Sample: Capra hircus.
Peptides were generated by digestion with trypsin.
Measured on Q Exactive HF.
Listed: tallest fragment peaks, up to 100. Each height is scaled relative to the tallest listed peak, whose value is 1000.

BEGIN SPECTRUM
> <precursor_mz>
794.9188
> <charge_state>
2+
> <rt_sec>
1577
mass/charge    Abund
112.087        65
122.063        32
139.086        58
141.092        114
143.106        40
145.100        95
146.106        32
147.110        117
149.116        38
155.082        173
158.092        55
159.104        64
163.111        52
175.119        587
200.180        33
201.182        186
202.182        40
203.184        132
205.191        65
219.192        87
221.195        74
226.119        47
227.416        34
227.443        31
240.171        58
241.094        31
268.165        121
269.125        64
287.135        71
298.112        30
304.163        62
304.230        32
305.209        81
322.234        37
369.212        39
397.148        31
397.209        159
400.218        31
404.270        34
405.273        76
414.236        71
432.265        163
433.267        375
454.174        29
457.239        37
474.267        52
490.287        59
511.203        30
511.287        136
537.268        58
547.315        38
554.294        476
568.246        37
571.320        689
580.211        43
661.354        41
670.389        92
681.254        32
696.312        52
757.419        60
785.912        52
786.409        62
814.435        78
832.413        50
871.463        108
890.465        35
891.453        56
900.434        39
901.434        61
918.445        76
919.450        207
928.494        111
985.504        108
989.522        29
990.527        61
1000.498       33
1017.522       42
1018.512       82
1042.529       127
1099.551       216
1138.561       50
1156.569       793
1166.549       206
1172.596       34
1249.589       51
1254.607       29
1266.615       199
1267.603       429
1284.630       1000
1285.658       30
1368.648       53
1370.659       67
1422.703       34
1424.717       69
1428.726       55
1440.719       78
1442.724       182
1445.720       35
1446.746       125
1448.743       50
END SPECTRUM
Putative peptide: [+304.2054]-QGGGGGGGSVPGIER
Estimated confidence: near certain, 99%
PTMs: an iTRAQ 8-plex tag on the N-terminus; Elemental formula: C58[13C]7H109N22[15N]O23; Theoretical neutral mass: 1587.8272 Da; Bonds covered: 14 of 14; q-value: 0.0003; Observed mass: 1587.823 Da
Peak identities: y1 175.119; y2 304.163; y4 474.267; y5 571.320; y6 670.389; y7 757.419; y8 814.435; y9 871.463; y10 928.494; y11 985.504; y12 1042.529; y13 1099.551; y14 1156.569; b1 433.267; b2 490.287; b3 547.315; b5 661.354; b8 832.413; b9 919.450; b10 1018.512; b12 1172.596; b13 1285.658; y1-NH3 158.092; y2-NH3 287.135; y3-NH3 400.218; y4-NH3 457.239; y5-NH3 554.294; y14-H2O 1138.561; b9-H2O 901.434; b10-H2O 1000.498; a1 405.273; a9 891.453; a10 990.527; precursor-H2O²⁺ 785.912; precursor-NH3²⁺ 786.409; PG internal 155.082; PGI internal 268.165; PGIE internal 397.209; imm(R-NH3) 112.087